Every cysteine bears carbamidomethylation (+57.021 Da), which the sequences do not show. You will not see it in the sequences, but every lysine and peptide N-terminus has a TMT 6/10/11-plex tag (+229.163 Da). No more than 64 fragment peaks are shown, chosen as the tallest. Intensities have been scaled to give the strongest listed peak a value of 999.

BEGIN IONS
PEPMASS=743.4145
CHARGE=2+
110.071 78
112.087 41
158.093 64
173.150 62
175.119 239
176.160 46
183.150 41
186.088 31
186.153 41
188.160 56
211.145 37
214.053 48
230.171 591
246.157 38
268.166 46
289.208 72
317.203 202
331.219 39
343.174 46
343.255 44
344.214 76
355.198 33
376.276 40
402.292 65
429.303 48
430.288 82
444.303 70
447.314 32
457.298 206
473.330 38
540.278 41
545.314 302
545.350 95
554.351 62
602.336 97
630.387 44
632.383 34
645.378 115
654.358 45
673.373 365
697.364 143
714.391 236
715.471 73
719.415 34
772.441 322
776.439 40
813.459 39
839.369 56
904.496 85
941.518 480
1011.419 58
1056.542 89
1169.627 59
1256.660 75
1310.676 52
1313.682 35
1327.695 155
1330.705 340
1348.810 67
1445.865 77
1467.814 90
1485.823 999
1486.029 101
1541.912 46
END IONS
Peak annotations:
112.087  R-NH3 immonium
158.093  y1-NH3
175.119  y1
230.171  intact tag
246.157  y2
268.166  internal-AVP
289.208  a1
317.203  b1
343.174  y3-NH3
355.198  internal-PLGS
402.292  a2
430.288  b2
540.278  internal-PLGSNA
545.314  b3
602.336  b4
645.378  a5
673.373  b5
697.364  y7-NH3
714.391  y7
772.441  b6
813.459  y8
941.518  y10
1056.542  y11
1169.627  y12
1485.823  p
Proposed peptide: SLN[Deamidated]GAVPLGSNAR 99%
Modified residues: deamidation on N3
Elemental formula: C60[13C]4H109N18[15N]O21
Theoretical neutral mass: 1484.8150 Da
Precursor mass error: -0.4 ppm
Share of listed intensity explained: 64%
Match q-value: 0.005
Protein match: Activity-dependent neuroprotector homeobox protein (ADNP, Q9H2P0)
Location: 204-216
Protein's organism: Homo sapiens
Residues whose order the peaks leave open: P7-N11

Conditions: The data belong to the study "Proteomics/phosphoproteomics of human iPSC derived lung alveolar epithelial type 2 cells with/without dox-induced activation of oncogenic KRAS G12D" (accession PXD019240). Origin (species): Homo sapiens. The sample: strain: iPSC line with NKX2-1 GFP and SFTPC tdTomato reporters; material: iPSC-derived alveolar epithelial type 2 cells; genotype: doxycycline-inducible KRAS G12D in AAVS1; extract: whole proteome; tmt mix: doxycycline vs vehicle. Proteolytic enzyme: trypsin. The mass spectrometer used for acquisition was Q Exactive HF-X. Multiply charged fragments may be listed at their singly charged m/z, since the data were charge-deconvoluted.